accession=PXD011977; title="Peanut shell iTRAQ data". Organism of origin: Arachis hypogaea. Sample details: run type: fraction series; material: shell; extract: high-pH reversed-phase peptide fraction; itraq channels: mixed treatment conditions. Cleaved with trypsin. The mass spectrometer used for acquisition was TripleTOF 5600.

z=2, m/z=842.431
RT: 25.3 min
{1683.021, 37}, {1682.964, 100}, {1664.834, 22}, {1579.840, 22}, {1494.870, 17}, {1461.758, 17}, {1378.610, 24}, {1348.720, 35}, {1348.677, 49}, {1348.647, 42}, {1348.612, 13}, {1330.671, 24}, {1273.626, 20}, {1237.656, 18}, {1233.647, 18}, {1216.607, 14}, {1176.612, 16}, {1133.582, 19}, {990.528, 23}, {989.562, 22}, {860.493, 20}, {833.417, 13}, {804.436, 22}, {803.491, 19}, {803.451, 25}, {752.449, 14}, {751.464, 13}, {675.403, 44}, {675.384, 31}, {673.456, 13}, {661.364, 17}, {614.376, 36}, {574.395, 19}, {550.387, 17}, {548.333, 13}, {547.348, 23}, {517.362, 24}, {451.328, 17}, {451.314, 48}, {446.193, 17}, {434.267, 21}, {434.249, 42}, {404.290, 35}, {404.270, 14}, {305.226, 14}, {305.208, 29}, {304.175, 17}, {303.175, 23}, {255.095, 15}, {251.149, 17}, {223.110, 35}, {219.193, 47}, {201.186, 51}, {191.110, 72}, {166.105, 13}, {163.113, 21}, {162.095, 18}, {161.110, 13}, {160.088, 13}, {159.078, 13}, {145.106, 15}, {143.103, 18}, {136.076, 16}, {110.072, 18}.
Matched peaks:
223.11: y2 +FG
547.35: b2 +[iTRAQ8plex]-EL
675.40: b3 +Q
803.45: b4 +Q
860.49: b5 +G
1133.58: b8 +ESG
1348.68: b11 +TGG
1461.76: b12 +I
1216.61: b9-H2O
1273.63: b10-H2O
1330.67: b11-H2O
833.42: prec-H2O 2+
Leading candidate: [iTRAQ8plex]-ELQQGESGTGGIFG
Assignment confidence: high
Close rivals: nothing close
Mods: an iTRAQ 8-plex tag on the N-terminus
Formula: C65[13C]7H114N19[15N]O26
Intensity explained: 19%
Bond coverage: 7 of 13
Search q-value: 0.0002
Precursor neutral mass: 1682.847 Da